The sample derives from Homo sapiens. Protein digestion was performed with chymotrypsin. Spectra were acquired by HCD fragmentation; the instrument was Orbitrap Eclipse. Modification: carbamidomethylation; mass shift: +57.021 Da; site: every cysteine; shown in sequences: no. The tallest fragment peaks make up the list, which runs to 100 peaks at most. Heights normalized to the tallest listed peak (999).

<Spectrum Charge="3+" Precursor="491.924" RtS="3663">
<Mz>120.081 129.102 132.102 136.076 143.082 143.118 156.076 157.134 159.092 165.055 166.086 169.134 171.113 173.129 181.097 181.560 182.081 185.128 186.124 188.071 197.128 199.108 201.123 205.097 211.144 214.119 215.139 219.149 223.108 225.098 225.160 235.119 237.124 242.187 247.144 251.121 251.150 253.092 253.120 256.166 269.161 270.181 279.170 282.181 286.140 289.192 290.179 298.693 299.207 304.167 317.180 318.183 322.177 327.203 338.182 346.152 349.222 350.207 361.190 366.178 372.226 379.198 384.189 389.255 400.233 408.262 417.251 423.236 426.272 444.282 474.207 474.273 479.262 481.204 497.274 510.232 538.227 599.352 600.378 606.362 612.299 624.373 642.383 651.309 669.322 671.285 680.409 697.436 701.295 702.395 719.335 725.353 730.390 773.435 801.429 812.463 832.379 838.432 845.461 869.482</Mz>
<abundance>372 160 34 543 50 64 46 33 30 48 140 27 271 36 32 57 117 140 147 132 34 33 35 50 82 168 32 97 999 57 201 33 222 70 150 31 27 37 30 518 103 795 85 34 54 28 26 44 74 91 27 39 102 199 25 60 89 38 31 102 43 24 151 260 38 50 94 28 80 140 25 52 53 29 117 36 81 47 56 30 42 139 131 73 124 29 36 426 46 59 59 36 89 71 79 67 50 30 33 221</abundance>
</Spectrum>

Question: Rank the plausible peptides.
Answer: KLTTPTYGDLN(+0.98)HL
Match probability: 99%

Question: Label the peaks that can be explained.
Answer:
132.102 → y1
269.161 → y2
384.189 → y3
497.274 → y4
612.299 → y5
669.322 → y6
832.379 → y7
242.187 → b2
444.282 → b4
642.383 → b6
251.150 → y2-18
366.178 → y3-18
479.262 → y4-18
651.309 → y6-18
225.160 → b2-17
426.272 → b4-18
624.373 → b6-18
136.076 → immonium Y